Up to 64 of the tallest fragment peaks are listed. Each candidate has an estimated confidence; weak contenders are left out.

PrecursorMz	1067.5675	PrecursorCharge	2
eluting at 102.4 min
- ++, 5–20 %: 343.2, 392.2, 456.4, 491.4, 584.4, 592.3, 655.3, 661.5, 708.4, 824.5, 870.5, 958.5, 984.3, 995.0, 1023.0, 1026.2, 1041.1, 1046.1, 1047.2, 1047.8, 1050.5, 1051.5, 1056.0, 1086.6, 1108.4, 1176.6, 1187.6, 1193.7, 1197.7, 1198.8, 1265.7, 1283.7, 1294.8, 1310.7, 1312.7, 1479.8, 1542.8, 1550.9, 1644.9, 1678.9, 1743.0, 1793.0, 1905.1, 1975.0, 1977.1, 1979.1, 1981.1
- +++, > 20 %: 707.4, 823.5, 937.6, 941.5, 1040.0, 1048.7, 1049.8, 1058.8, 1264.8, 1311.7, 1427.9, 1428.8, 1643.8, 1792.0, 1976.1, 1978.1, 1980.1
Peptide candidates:
- [+304.2071]-SVTDYAQQNPAAQIPAR, probability 99%
Calculated monoisotopic mass: 2133.1139 Da | Error: +3.1 ppm | Bonds covered: 12 of 16 | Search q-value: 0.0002 | Taxon: Homo sapiens | Observed mass: 2133.120 Da | Residues the ladder does not order: P10-A11, P15-R17
Peaks accounted for:
y3: 343.2
y4: 456.4
b2: 491.4
y5: 584.4
b3: 592.3
y6: 655.3
b4: 707.4
b4 iso1: 708.4
y8: 823.5
y8 iso1: 824.5
b5: 870.5
y9: 937.6
b6: 941.5
precursor-18^2: 1058.8
y11-17: 1176.6
y11: 1193.7
b8: 1197.7
b8 iso1: 1198.8
y12: 1264.8
y12 iso1: 1265.7
a9: 1283.7
b9-17: 1294.8
b9: 1311.7
b9 iso1: 1312.7
y13: 1427.9
y13 iso1: 1428.8
b11: 1479.8
y14: 1542.8
b12: 1550.9
y15: 1643.8
y15 iso1: 1644.9
b13: 1678.9
y16: 1743.0
b14: 1792.0
b14 iso1: 1793.0

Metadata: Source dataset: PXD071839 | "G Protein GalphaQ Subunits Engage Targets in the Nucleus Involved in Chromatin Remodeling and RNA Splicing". The sample originates from Homo sapiens. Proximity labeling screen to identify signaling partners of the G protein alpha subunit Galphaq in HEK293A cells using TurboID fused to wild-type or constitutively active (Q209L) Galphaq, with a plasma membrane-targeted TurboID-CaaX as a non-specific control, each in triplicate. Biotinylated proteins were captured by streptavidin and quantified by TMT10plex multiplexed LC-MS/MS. Recorded for this sample: strain: HEK293A; material: cells; extract: streptavidin pulldown of biotinylated proteins; multiplexed conditions: Galphaq(Q209L)-TurboID, Galphaq(wild type)-TurboID, TurboID-CaaX control. Digestion: trypsin. Measured on Orbitrap Fusion (CID). Expect fragment mass errors of up to 0.5 m/z.